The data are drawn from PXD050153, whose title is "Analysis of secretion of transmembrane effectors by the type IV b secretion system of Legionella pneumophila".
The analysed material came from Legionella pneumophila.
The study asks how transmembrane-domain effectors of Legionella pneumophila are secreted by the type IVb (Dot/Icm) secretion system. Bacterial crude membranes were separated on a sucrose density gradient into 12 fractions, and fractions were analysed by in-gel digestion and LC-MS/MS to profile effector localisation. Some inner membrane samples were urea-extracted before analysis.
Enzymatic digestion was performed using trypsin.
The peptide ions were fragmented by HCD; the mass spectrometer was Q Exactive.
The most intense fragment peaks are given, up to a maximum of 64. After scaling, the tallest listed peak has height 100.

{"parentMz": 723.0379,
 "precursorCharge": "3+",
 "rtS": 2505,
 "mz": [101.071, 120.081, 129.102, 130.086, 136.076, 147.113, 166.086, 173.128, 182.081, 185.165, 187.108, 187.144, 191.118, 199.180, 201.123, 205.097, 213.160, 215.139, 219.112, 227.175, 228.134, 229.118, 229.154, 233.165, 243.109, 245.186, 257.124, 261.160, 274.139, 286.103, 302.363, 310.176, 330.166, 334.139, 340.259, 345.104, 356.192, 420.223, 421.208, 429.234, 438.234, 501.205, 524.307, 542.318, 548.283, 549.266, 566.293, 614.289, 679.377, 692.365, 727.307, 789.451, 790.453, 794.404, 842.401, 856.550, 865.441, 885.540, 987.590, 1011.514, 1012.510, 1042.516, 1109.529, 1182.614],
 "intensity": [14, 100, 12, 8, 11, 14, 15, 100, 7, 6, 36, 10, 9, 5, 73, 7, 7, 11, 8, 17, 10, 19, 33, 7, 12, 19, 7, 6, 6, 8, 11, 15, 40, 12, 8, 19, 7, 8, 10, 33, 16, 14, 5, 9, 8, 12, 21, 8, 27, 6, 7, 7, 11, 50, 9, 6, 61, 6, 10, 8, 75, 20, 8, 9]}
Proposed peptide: TVEVINQSNGLFADIQQYK
Confidence in the match: firm
Other candidates: none
Molecular formula: C96H151N25O32
Monoisotopic mass: 2166.0957 Da
Intensity explained: 73%
Bond coverage: 14 of 18
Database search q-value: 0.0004
Precursor neutral mass: 2166.092 Da
Explained peaks: immonium Q (101.071), immonium F (120.081), y1-18 (129.102), y1-17 (130.086), immonium Y (136.076), y1 (147.113), a2 (173.128), int(VI-28) (185.165), int(FA-28) (191.118), b2 (201.123), int(VI) (213.160), int(FA) (219.112), int(IN) (228.134), int(VE) (229.118), int(LF-28) (233.165), int(NQ) (243.109), int(QQ) (257.124), int(LF) (261.160), y2 (310.176), b3 (330.166), int(FAD) (334.139), int(INQ) (356.192), y3-18 (420.223), y3-17 (421.208), b4 (429.234), y3 (438.234), b5-18 (524.307), b5 (542.318), y4-18 (548.283), y4-17 (549.266), y4 (566.293), y5 (679.377), y6 (794.404), y7 (865.441), y8 (1012.510), b10 (1042.516), y10 (1182.614)